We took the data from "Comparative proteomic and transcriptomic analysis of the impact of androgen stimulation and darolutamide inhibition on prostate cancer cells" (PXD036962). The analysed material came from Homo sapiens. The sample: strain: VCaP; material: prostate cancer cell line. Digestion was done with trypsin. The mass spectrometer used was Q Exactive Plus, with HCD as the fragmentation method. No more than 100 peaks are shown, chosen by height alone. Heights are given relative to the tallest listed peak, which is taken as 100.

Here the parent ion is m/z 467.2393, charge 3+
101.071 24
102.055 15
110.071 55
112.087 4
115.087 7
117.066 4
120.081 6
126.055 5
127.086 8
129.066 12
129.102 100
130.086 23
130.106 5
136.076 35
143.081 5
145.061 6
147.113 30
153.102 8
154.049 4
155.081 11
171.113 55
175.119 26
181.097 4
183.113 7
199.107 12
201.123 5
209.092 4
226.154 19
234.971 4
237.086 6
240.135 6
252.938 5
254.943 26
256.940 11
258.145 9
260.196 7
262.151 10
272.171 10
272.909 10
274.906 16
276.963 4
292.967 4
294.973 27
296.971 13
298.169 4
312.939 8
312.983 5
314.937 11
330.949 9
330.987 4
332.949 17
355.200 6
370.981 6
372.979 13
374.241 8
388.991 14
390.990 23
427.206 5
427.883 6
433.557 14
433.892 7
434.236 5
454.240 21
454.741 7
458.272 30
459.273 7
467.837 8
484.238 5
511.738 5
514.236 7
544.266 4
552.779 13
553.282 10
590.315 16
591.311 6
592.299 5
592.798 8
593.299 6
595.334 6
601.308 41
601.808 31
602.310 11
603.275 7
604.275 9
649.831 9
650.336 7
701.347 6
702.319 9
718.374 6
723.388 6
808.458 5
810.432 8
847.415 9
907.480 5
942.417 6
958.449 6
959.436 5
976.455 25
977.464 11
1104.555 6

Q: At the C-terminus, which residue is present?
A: That is lysine (K).

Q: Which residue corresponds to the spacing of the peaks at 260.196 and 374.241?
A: The gap comes to 114.045. The residue that fits is asparagine (N), residue mass 114.043.

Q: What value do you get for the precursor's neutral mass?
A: The neutral mass is 1398.696 Da, from (m/z − 1.00728) × 3.

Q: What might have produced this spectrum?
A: TPPKEEQSENLK
Est. probability: 0.99
Other contenders: nothing close

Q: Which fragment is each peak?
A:
y1+	147.113
y2+	260.196
y3+	374.241
y5+	590.315
y6+	718.374
y7+	847.415
y8+	976.455
y9+	1104.555
y9++	552.779
y10++	601.308
y11++	649.831
y11+++	433.557
b2+	199.107
y1-H2O+	129.102
y1-NH3+	130.086
y6-NH3+	701.347
y8-H2O+	958.449
y8-NH3+	959.436
y9-NH3++	544.266
y10-H2O++	592.299
y10-NH3++	592.798
b2-H2O+	181.097
a2+	171.113
internal-PKE	355.200
internal-PKEE	484.238
immonium Q	101.071
immonium E	102.055
y1-H2O+ isotope	130.106
y11+++ isotope	433.892
y9++ isotope	553.282
y10-NH3++ isotope	593.299
y10++ isotope	601.808
y10++ 2nd isotope	602.310
y11++ isotope	650.336
y8+ isotope	977.464